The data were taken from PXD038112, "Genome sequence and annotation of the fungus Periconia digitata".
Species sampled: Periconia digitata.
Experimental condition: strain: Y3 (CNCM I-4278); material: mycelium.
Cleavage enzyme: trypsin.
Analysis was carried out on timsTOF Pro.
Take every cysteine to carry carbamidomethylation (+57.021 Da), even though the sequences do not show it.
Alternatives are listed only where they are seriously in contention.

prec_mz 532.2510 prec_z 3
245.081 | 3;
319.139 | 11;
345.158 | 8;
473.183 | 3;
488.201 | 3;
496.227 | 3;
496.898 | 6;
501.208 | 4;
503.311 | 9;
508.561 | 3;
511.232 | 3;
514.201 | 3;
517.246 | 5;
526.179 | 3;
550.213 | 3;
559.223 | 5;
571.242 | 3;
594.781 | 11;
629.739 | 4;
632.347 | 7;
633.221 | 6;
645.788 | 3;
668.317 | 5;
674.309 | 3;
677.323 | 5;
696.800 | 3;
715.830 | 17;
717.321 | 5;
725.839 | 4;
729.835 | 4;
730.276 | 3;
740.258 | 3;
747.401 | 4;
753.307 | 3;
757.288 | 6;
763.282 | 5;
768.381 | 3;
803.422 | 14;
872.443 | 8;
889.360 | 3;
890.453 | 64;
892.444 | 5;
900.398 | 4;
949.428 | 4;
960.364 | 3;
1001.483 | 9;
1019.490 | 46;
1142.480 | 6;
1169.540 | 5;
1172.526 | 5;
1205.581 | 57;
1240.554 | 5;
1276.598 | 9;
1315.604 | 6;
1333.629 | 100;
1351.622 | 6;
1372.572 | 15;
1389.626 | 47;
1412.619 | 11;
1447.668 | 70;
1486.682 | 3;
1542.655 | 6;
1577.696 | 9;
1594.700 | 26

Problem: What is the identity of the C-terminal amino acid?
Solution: K, that is, lysine.

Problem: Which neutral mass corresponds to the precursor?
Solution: Neutral mass: 1593.731 Da; formula: (m/z − 1.00728) × 3.

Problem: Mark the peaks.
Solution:
ion	m/z
y4	503.311
y5	632.347
y7	803.422
y8	890.453
y9	1019.490
y10	1205.581
y11	1276.598
y12	1333.629
y13	1447.668
b3	319.139
y8-18	872.443
y9-18	1001.483
y10-17(2+)	594.781
y12-18	1315.604
b5-17	559.223
b13-18(2+)	715.830

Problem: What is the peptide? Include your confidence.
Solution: FNGAWESGNEEVKK - confident

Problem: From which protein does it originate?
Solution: protein disulfide-isomerase (PDIGIT_LOCUS14440, A0A9W4UUL9), residues 340 to 353.

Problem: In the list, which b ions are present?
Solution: b3.